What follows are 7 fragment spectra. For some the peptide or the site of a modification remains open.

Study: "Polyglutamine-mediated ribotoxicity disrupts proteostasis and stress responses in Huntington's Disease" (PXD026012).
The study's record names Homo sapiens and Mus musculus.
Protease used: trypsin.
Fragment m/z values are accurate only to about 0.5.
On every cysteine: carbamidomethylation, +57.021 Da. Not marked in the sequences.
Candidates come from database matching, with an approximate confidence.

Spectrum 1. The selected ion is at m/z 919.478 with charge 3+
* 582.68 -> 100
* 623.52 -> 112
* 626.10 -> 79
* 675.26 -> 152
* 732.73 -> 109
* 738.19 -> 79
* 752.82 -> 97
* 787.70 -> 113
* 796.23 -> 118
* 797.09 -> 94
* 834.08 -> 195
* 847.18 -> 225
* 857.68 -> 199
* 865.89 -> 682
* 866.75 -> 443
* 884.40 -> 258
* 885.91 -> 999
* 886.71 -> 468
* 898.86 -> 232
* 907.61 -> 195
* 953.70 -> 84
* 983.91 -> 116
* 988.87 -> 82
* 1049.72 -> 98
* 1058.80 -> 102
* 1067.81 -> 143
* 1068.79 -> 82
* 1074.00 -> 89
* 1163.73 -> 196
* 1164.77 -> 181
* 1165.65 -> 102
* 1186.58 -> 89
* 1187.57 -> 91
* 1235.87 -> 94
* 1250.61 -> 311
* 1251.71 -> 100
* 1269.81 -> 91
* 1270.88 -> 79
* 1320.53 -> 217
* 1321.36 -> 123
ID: none found

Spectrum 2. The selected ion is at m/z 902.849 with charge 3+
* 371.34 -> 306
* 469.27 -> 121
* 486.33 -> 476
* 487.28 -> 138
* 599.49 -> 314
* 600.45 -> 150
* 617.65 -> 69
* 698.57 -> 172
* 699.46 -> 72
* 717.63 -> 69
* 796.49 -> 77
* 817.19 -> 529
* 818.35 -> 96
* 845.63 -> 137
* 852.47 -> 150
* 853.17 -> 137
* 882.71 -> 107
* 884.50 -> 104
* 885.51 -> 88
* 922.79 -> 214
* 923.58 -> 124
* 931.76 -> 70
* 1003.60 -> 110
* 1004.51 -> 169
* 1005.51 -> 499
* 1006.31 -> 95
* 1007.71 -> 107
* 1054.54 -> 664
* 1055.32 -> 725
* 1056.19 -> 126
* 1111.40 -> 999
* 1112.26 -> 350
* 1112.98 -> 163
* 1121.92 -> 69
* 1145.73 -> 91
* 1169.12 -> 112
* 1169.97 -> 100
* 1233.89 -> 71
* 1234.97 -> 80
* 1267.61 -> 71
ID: [+43.0058]-GVLRPGTALVLLEAQAATGFVIDPVR (confidence 0.35)
Fragment matches:
* 371.34 -> 306 (y3)
* 469.27 -> 121 (b4 or y4-NH3)
* 486.33 -> 476 (y4)
* 487.28 -> 138 (y4 13C)
* 599.49 -> 314 (y5)
* 600.45 -> 150 (y5 13C)
* 617.65 -> 69 (b12++)
* 698.57 -> 172 (y6)
* 699.46 -> 72 (y6 13C)
* 717.63 -> 69 (b14++)
* 796.49 -> 77 (?)
* 817.19 -> 529 (b16++)
* 818.35 -> 96 (?)
* 845.63 -> 137 (y7)
* 852.47 -> 150 (b17++)
* 853.17 -> 137 (?)
* 882.71 -> 107 (?)
* 884.50 -> 104 (y8-H2O)
* 885.51 -> 88 (?)
* 922.79 -> 214 (b19-H2O++)
* 923.58 -> 124 (?)
* 931.76 -> 70 (b19++)
* 1003.60 -> 110 (y9)
* 1004.51 -> 169 (?)
* 1005.51 -> 499 (b20++)
* 1006.31 -> 95 (?)
* 1007.71 -> 107 (b10)
* 1054.54 -> 664 (b21++)
* 1055.32 -> 725 (?)
* 1056.19 -> 126 (?)
* 1111.40 -> 999 (b22++)
* 1112.26 -> 350 (?)
* 1112.98 -> 163 (?)
* 1121.92 -> 69 (?)
* 1145.73 -> 91 (y11)
* 1169.12 -> 112 (b23++)
* 1169.97 -> 100 (?)
* 1233.89 -> 71 (b12)
* 1234.97 -> 80 (?)
* 1267.61 -> 71 (?)

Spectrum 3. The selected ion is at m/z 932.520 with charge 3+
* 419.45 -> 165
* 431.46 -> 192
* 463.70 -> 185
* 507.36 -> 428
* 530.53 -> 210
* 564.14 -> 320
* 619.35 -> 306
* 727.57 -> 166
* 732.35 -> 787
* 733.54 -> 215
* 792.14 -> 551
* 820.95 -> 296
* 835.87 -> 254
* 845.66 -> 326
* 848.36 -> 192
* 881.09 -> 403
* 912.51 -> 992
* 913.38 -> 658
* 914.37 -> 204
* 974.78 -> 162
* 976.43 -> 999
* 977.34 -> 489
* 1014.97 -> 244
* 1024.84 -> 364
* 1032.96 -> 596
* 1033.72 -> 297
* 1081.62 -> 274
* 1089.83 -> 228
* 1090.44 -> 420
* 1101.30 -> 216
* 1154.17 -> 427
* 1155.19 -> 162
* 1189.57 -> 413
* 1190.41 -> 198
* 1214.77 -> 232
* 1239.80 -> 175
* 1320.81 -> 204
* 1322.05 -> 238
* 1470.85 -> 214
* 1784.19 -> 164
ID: [+43.0058]-IYVAELIQQLQQQALSEPAVVQKR (confidence 0.85)
Chemical formula: C124H207N35O38
Explained intensity: 53%
Backbone bonds with an ion: 14 of 23
Protein: Large ribosomal subunit protein bL28m (MRPL28, Q13084)
Location: 229-252
Order not fixed by the main ion series: I1-V3, A4-E5, Q13-A14, E17-V20, Q22-R24
Fragment matches:
* 419.45 -> 165 (b3)
* 431.46 -> 192 (y3)
* 463.70 -> 185 (y8++)
* 507.36 -> 428 (y9++)
* 530.53 -> 210 (y4)
* 564.14 -> 320 (y10++)
* 619.35 -> 306 (b5)
* 727.57 -> 166 (y13++)
* 732.35 -> 787 (b6)
* 733.54 -> 215 (b6 13C)
* 792.14 -> 551 (?)
* 820.95 -> 296 (?)
* 835.87 -> 254 (b14++)
* 845.66 -> 326 (b7)
* 848.36 -> 192 (y15++)
* 881.09 -> 403 (?)
* 912.51 -> 992 (y16++)
* 913.38 -> 658 (?)
* 914.37 -> 204 (?)
* 974.78 -> 162 (?)
* 976.43 -> 999 (y17++)
* 977.34 -> 489 (?)
* 1014.97 -> 244 (?)
* 1024.84 -> 364 (?)
* 1032.96 -> 596 (y18++)
* 1033.72 -> 297 (?)
* 1081.62 -> 274 (?)
* 1089.83 -> 228 (?)
* 1090.44 -> 420 (?)
* 1101.30 -> 216 (?)
* 1154.17 -> 427 (?)
* 1155.19 -> 162 (?)
* 1189.57 -> 413 (y21++)
* 1190.41 -> 198 (?)
* 1214.77 -> 232 (b10)
* 1239.80 -> 175 (?)
* 1320.81 -> 204 (?)
* 1322.05 -> 238 (?)
* 1470.85 -> 214 (b12)
* 1784.19 -> 164 (?)

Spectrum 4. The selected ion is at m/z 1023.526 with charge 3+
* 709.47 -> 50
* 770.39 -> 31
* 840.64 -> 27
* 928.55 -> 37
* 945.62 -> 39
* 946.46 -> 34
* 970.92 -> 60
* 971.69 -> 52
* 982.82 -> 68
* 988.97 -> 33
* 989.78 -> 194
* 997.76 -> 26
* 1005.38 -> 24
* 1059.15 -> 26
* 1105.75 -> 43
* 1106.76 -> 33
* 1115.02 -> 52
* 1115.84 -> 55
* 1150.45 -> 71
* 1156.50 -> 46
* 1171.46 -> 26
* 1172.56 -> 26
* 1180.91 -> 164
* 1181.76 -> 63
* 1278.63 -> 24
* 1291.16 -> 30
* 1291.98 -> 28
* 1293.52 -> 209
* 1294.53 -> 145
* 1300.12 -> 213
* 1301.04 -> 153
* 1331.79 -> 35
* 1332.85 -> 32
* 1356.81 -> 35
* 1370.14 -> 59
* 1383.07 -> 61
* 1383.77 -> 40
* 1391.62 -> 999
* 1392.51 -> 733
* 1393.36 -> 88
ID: DEILPTTPISEQKGGK[+43.0058]PEPPAMPQPVPTA (confidence 0.20) or DEILPTTPISEQK[+43.0058]GGKPEPPAMPQPVPTA (confidence 0.15)
Fragment matches (first sequence):
* 709.47 -> 50 (y7)
* 770.39 -> 31 (b7)
* 840.64 -> 27 (y8)
* 928.55 -> 37 (?)
* 945.62 -> 39 (?)
* 946.46 -> 34 (?)
* 970.92 -> 60 (?)
* 971.69 -> 52 (?)
* 982.82 -> 68 (b18++)
* 988.97 -> 33 (?)
* 989.78 -> 194 (?)
* 997.76 -> 26 (?)
* 1005.38 -> 24 (?)
* 1059.15 -> 26 (?)
* 1105.75 -> 43 (y11)
* 1106.76 -> 33 (y11 13C)
* 1115.02 -> 52 (?)
* 1115.84 -> 55 (?)
* 1150.45 -> 71 (y22++)
* 1156.50 -> 46 (?)
* 1171.46 -> 26 (?)
* 1172.56 -> 26 (?)
* 1180.91 -> 164 (b22++)
* 1181.76 -> 63 (?)
* 1278.63 -> 24 (?)
* 1291.16 -> 30 (?)
* 1291.98 -> 28 (?)
* 1293.52 -> 209 (b24++)
* 1294.53 -> 145 (?)
* 1300.12 -> 213 (y25++)
* 1301.04 -> 153 (?)
* 1331.79 -> 35 (y13)
* 1332.85 -> 32 (y13 13C)
* 1356.81 -> 35 (?)
* 1370.14 -> 59 (?)
* 1383.07 -> 61 (?)
* 1383.77 -> 40 (?)
* 1391.62 -> 999 (b26++)
* 1392.51 -> 733 (?)
* 1393.36 -> 88 (?)

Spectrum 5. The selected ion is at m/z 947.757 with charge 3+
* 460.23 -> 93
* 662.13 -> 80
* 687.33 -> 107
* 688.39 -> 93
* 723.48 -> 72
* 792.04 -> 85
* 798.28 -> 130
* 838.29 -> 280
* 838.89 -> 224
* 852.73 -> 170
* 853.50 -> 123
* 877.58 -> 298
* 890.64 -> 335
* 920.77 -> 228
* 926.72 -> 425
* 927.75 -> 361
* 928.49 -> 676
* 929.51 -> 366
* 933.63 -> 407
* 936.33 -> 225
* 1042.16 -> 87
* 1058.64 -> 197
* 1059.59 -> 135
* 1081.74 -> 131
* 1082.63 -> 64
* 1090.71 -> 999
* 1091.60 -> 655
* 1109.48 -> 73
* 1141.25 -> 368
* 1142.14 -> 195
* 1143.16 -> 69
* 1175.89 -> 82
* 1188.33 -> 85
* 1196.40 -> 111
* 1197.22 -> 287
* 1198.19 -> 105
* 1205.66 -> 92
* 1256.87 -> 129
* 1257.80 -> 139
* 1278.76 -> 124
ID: [+43.0058]-ELFQTPGHTEESM[+15.9949]TDDKITEVSCK (confidence 0.30)
Fragment matches:
* 460.23 -> 93 (?)
* 662.13 -> 80 (b5)
* 687.33 -> 107 (?)
* 688.39 -> 93 (?)
* 723.48 -> 72 (y6)
* 792.04 -> 85 (?)
* 798.28 -> 130 (?)
* 838.29 -> 280 (?)
* 838.89 -> 224 (?)
* 852.73 -> 170 (y22+++)
* 853.50 -> 123 (?)
* 877.58 -> 298 (?)
* 890.64 -> 335 (y23+++)
* 920.77 -> 228 (?)
* 926.72 -> 425 (?)
* 927.75 -> 361 (?)
* 928.49 -> 676 (?)
* 929.51 -> 366 (?)
* 933.63 -> 407 (?)
* 936.33 -> 225 (?)
* 1042.16 -> 87 (y18++)
* 1058.64 -> 197 (?)
* 1059.59 -> 135 (?)
* 1081.74 -> 131 (?)
* 1082.63 -> 64 (?)
* 1090.71 -> 999 (y19++)
* 1091.60 -> 655 (?)
* 1109.48 -> 73 (?)
* 1141.25 -> 368 (y20++)
* 1142.14 -> 195 (?)
* 1143.16 -> 69 (?)
* 1175.89 -> 82 (?)
* 1188.33 -> 85 (?)
* 1196.40 -> 111 (?)
* 1197.22 -> 287 (?)
* 1198.19 -> 105 (?)
* 1205.66 -> 92 (?)
* 1256.87 -> 129 (?)
* 1257.80 -> 139 (?)
* 1278.76 -> 124 (y22++)

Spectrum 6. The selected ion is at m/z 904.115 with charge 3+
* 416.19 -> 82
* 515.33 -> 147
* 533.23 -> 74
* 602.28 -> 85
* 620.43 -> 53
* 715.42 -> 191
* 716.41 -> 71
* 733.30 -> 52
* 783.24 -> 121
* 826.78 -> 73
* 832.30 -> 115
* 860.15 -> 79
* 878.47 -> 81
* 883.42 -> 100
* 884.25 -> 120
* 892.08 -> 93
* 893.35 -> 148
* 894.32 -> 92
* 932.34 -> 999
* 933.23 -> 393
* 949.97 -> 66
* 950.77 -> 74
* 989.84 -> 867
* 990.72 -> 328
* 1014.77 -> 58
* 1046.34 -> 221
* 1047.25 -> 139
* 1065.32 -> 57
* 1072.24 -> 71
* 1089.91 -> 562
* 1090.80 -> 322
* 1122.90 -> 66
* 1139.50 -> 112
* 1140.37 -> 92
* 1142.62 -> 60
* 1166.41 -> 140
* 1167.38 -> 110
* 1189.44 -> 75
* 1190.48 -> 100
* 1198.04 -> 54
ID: [+43.0058]-AAFTVSLDPGPLEQFPHSMEPQLR (confidence 0.35)
Fragment matches:
* 416.19 -> 82 (y3)
* 515.33 -> 147 (b5-H2O)
* 533.23 -> 74 (b5)
* 602.28 -> 85 (b6-H2O)
* 620.43 -> 53 (b6)
* 715.42 -> 191 (b7-H2O)
* 716.41 -> 71 (b7-H2O 13C)
* 733.30 -> 52 (b7)
* 783.24 -> 121 (?)
* 826.78 -> 73 (?)
* 832.30 -> 115 (?)
* 860.15 -> 79 (?)
* 878.47 -> 81 (?)
* 883.42 -> 100 (y15++)
* 884.25 -> 120 (?)
* 892.08 -> 93 (?)
* 893.35 -> 148 (?)
* 894.32 -> 92 (?)
* 932.34 -> 999 (y16++)
* 933.23 -> 393 (?)
* 949.97 -> 66 (?)
* 950.77 -> 74 (?)
* 989.84 -> 867 (y17++)
* 990.72 -> 328 (?)
* 1014.77 -> 58 (?)
* 1046.34 -> 221 (y18++)
* 1047.25 -> 139 (?)
* 1065.32 -> 57 (?)
* 1072.24 -> 71 (?)
* 1089.91 -> 562 (y19++)
* 1090.80 -> 322 (?)
* 1122.90 -> 66 (?)
* 1139.50 -> 112 (?)
* 1140.37 -> 92 (?)
* 1142.62 -> 60 (?)
* 1166.41 -> 140 (?)
* 1167.38 -> 110 (?)
* 1189.44 -> 75 (y21++)
* 1190.48 -> 100 (?)
* 1198.04 -> 54 (?)

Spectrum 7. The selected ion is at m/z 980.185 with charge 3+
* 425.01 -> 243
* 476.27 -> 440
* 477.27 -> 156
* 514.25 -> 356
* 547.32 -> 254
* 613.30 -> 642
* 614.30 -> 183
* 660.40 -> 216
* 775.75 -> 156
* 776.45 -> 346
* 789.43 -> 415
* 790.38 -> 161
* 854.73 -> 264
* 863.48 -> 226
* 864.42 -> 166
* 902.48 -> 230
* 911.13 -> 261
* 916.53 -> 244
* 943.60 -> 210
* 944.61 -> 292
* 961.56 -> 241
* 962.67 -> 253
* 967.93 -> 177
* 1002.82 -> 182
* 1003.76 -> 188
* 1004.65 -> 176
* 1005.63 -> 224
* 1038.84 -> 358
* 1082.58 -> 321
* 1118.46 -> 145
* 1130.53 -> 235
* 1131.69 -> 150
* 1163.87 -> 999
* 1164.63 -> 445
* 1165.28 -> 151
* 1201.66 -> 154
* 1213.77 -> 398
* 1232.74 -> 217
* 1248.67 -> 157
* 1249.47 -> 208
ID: [+43.0058]-VGATAAVYSAAILEYLTAEVLELAGNASK (confidence 0.90)
Chemical formula: C131H212N32O44
Explained intensity: 67%
Backbone bonds with an ion: 15 of 28
Order not fixed by the main ion series: V1-A5, E14-T17, E19-V20, G25-K29
Fragment matches:
* 425.01 -> 243 (?)
* 476.27 -> 440 (y5)
* 477.27 -> 156 (y5 13C)
* 514.25 -> 356 (b6)
* 547.32 -> 254 (y6)
* 613.30 -> 642 (b7)
* 614.30 -> 183 (b7 13C)
* 660.40 -> 216 (y7)
* 775.75 -> 156 (?)
* 776.45 -> 346 (b8)
* 789.43 -> 415 (y8)
* 790.38 -> 161 (y8 13C)
* 854.73 -> 264 (y16++)
* 863.48 -> 226 (b9)
* 864.42 -> 166 (?)
* 902.48 -> 230 (y9)
* 911.13 -> 261 (y17++)
* 916.53 -> 244 (b10-H2O)
* 943.60 -> 210 (?)
* 944.61 -> 292 (?)
* 961.56 -> 241 (?)
* 962.67 -> 253 (?)
* 967.93 -> 177 (y18++)
* 1002.82 -> 182 (?)
* 1003.76 -> 188 (?)
* 1004.65 -> 176 (?)
* 1005.63 -> 224 (b11)
* 1038.84 -> 358 (y20++)
* 1082.58 -> 321 (y21++)
* 1118.46 -> 145 (b12)
* 1130.53 -> 235 (y11)
* 1131.69 -> 150 (y11 13C)
* 1163.87 -> 999 (y22++)
* 1164.63 -> 445 (?)
* 1165.28 -> 151 (?)
* 1201.66 -> 154 (y12)
* 1213.77 -> 398 (?)
* 1232.74 -> 217 (?)
* 1248.67 -> 157 (y24++)
* 1249.47 -> 208 (?)